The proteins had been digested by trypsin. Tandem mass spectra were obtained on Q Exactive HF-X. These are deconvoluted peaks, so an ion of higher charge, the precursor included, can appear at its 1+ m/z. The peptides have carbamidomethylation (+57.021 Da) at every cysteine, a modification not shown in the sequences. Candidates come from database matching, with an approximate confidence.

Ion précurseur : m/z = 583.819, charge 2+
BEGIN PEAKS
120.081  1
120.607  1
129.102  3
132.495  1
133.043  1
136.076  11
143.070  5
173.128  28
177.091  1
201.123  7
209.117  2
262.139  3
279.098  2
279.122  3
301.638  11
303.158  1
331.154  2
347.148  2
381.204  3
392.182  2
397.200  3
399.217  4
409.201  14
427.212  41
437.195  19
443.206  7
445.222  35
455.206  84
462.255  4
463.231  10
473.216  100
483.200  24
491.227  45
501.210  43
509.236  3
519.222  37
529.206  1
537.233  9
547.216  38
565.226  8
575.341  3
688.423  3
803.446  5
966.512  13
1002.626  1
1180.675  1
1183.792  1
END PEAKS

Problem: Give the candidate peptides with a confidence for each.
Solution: SLYDLLSLDK
Certainty: 99%

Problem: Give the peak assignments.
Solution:
| m/z | ion |
|---|---|
| 129.102 | y1-H2O+ |
| 136.076 | imm. Y |
| 173.128 | a2+ |
| 201.123 | b2+ |
| 262.139 | y2+ |
| 462.255 | y4+ |
| 575.341 | y5+ |
| 688.423 | y6+ |
| 803.446 | y7+ |
| 966.512 | y8+ |